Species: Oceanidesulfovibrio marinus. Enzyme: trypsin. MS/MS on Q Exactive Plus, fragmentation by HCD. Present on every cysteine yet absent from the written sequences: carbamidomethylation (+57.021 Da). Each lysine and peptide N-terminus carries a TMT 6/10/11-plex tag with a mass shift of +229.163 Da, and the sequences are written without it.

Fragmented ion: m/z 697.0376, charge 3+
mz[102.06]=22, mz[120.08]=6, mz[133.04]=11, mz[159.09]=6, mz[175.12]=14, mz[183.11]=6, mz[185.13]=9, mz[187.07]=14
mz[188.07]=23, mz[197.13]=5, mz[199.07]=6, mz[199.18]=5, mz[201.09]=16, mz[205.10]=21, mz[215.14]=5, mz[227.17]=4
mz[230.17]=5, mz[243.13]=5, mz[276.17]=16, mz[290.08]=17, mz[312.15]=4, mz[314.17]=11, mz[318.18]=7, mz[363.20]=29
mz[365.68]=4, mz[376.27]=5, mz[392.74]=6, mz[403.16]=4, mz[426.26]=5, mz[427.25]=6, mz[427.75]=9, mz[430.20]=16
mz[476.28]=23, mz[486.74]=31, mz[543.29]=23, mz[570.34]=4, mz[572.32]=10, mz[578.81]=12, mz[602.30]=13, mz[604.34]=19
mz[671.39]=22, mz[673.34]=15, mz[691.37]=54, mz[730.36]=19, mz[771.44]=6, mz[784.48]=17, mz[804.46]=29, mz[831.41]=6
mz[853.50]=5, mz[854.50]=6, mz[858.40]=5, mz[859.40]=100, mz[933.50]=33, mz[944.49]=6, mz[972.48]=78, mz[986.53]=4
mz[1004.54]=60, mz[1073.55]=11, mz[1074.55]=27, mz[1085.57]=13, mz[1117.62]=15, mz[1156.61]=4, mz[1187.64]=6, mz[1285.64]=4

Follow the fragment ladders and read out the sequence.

Given a precursor m/z of 697.0376 and a charge of 3+, the neutral mass equals 2088.091 Da.

y series from the C-terminal end, starting value H2O + H+ (19.018):
y1 175.12: +156.10 = R
y2 276.17: +101.05 = T
y3 363.20: +87.03 = S
y4 476.28: +113.08 = L/I
y5 604.34: +128.06 = Q
y6 691.37: +87.03 = S
y7 804.46: +113.09 = L/I
y8 933.50: +129.04 = E
y9 1004.54: +71.04 = A
y10 1117.62: +113.08 = L/I
Final y -> MH+: 971.48 = a gap (residues unknown)

b ions read from the N-terminal end; the starting point is a proton (1.007):
b(n) 602.30: +601.29 = a gap (residues unknown)
b(n) 673.34: +71.04 = A
b(n) 730.36: +57.02 = G
b(n) 859.40: +129.04 = E
b(n) 972.48: +113.08 = L/I
b(n) 1085.57: +113.09 = L/I
b(n) 1156.61: +71.04 = A
b(n) 1285.64: +129.03 = E

Sequence with mass gaps: [601.29 Da]AGELLAELSQLSTR. Leu and Ile weigh the same, so both are written L.

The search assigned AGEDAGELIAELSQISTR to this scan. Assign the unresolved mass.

[TMT6plex]-AGED weighs 601.291, for the gap of 601.29.
Total: 2088.090 Da calculated, 2088.091 Da from the precursor.

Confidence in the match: 99%
Ion assignments: Imm-E = 102.06, y1 = 175.12, internal-IA = 185.13, internal-GE = 187.07, internal-LI-CO = 199.18, internal-AE = 201.09, internal-EL-CO = 215.14, internal-LI = 227.17, tag ion = 230.17, internal-EL = 243.13, y2 = 276.17, internal-IAE = 314.17, y3 = 363.20, internal-ELIA = 427.25, y4 = 476.28, b4 = 602.30, y5 = 604.34, b5 = 673.34, y6 = 691.37, b6 = 730.36, y7 = 804.46, a7 = 831.41, b7 = 859.40, y8 = 933.50, b8 = 972.48, y9-H2O = 986.53, y9 = 1004.54, b9 = 1085.57, y10 = 1117.62, b10 = 1156.61, b11 = 1285.64